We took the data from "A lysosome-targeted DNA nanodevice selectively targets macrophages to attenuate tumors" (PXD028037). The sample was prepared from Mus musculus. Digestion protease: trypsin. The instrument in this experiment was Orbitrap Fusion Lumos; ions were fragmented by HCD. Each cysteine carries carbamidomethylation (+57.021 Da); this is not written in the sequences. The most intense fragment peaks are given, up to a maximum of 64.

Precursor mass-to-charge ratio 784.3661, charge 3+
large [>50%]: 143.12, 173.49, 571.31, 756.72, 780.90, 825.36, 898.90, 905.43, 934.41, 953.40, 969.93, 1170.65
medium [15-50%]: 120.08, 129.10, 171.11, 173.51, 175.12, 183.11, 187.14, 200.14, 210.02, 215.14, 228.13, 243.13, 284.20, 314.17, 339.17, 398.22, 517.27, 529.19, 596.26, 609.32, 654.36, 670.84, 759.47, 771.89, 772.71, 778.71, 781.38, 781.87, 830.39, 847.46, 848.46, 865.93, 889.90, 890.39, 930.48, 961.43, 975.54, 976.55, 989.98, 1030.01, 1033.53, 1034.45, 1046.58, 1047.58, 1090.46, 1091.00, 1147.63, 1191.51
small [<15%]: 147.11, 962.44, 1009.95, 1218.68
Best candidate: GILEAAFSEELTHSTNCTQDK
How sure: very high, 99%
Mods: only the fixed ones
Precursor error: +0.8 ppm
Intensity explained: 37%
Bonds covered: 10 of 20
From protein: C3a anaphylatoxin chemotactic receptor (C3ar1, O09047)
Position in protein: 445-465
Residues the ladder does not order: G1-I2, S8-L11, S14-D20
Peak labels: F immonium 120.08; y_1-H2O 129.10; a_2 143.12; y_1 147.11; b_2 171.11; b_3 284.20; int(LEA) 314.17; y_10^2 596.26; y_14^2 825.36; y_15-H2O^2 889.90; y_15-NH3^2 890.39; y_15^2 898.90; y_16^2 934.41; y_8 953.40; y_17-NH3^2 961.43; y_17^2 969.93; y_18^2 1034.45; y_9 1090.46; y_19^2 1091.00; y_10 1191.51